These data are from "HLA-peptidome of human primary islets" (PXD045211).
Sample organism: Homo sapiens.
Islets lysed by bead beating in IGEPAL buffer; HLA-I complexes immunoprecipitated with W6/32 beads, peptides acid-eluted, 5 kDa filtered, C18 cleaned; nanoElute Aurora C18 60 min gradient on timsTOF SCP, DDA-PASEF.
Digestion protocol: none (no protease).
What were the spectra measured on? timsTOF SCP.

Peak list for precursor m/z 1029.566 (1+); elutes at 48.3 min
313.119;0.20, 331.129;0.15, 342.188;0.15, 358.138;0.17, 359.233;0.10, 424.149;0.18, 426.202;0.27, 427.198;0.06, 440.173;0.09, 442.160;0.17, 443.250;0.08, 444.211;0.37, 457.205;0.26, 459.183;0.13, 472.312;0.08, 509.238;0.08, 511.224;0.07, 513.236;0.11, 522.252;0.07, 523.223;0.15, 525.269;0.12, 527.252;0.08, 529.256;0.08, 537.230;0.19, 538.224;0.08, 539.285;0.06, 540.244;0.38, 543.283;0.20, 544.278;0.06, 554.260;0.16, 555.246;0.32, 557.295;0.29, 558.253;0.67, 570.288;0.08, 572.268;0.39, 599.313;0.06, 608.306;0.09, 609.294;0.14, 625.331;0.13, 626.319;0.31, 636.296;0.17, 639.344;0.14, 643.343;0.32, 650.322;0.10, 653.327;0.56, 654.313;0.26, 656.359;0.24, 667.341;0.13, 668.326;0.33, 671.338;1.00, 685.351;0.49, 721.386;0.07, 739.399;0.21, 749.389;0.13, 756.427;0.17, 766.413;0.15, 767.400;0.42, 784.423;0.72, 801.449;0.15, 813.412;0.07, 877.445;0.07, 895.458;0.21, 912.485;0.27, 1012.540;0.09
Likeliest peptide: DLQSNLLQV (50%) or VQNDTLLQV (35%)
Precursor neutral mass: 1028.559 Da
Peaks accounted for, taking the likeliest candidate: 359.23 y3, 426.20 b4-H2O, 427.20 b4-H2O 13C, 444.21 b4, 472.31 y4, 540.24 b5-H2O, 558.25 b5, 643.34 a6, 653.33 b6-H2O, 654.31 b6-NH3, 656.36 y6-NH3, 671.34 b6, 756.43 a7, 766.41 b7-H2O, 767.40 b7-NH3, 784.42 b7, 801.45 y7, 895.46 b8-NH3, 912.49 b8, 1012.54 p-NH3